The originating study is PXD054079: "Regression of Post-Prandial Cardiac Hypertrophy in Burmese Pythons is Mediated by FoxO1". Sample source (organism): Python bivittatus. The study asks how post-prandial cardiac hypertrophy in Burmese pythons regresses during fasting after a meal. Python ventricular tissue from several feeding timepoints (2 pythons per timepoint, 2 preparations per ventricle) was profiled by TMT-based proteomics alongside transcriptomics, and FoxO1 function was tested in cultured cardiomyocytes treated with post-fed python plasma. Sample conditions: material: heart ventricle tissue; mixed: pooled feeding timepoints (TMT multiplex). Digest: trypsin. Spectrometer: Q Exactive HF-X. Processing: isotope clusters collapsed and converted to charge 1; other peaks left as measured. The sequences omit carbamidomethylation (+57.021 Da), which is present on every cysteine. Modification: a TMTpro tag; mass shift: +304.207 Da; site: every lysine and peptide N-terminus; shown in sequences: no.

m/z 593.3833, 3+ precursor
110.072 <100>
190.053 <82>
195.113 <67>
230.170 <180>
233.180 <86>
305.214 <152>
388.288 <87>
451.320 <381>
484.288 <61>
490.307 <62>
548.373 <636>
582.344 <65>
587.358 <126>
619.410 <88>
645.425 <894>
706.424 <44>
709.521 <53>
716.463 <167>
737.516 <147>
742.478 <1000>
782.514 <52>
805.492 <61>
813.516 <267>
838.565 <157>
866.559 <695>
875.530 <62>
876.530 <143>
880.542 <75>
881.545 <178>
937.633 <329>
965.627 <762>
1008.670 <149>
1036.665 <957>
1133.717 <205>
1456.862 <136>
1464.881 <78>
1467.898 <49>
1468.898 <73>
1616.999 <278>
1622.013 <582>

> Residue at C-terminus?
Lysine [K].

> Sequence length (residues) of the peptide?
It has 8 residues.

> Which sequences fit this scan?
KEVPPPAK - 98%

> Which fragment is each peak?
| m/z | ion |
|---|---|
| 965.627 | b3 |
| 866.559 | b2 |
| 451.320 | y1 |
| 937.633 | a3 |
| 813.516 | y5 |
| 716.463 | y4 |
| 838.565 | a2 |
| 305.214 | whole tag |
| 737.516 | b1 |
| 619.410 | y3 |
| 709.521 | a1 |

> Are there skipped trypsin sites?
1 altogether: after K1.

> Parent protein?
Titin (TTN, A0A9F5I8Y1), residues 8967 to 8974.

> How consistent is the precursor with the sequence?
A theoretical m/z of 593.3834 puts the error at -0.2 ppm.

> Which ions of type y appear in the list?
y1, y3, y4 and y5.